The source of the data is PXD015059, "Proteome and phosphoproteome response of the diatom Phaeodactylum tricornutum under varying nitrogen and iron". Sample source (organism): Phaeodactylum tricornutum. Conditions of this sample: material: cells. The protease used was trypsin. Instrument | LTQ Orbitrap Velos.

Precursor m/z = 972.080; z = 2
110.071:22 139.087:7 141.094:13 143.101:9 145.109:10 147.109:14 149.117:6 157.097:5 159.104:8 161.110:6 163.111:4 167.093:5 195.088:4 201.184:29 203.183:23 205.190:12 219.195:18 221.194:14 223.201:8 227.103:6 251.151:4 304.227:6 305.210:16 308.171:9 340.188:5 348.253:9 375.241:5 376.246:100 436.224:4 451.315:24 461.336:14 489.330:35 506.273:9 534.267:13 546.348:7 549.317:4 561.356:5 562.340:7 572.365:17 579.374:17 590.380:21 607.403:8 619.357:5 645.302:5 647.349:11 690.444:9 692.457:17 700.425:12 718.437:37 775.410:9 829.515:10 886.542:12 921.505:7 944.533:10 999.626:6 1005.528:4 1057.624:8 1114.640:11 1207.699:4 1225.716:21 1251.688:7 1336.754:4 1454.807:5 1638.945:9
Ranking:
1. [iTRAQ8plex]-ALTQPELGHLQK[iTRAQ8plex] [99%]
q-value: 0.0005
Species: Phaeodactylum tricornutum
Order not shown by the fragments: P5-E6
Peak assignments: 110.071 -> H immonium, 167.093 -> GH-CO internal, 195.088 -> GH internal, 227.103 -> PE internal, 251.151 -> HL internal, 305.210 -> whole tag, 308.171 -> LGH internal, 340.188 -> PEL internal, 348.253 -> a1, 376.246 -> b1, 451.315 -> y1, 461.336 -> a2, 489.330 -> b2, 534.267 -> PELGH internal, 562.340 -> y2-NH3, 572.365 -> b3-H2O, 579.374 -> y2, 590.380 -> b3, 647.349 -> PELGHL internal, 690.444 -> a4, 692.457 -> y3, 700.425 -> b4-H2O, 718.437 -> b4, 829.515 -> y4, 886.542 -> y5, 944.533 -> b6, 999.626 -> y6, 1057.624 -> b7, 1114.640 -> b8, 1207.699 -> y8-H2O, 1225.716 -> y8, 1251.688 -> b9, 1336.754 -> y9-NH3, 1454.807 -> y10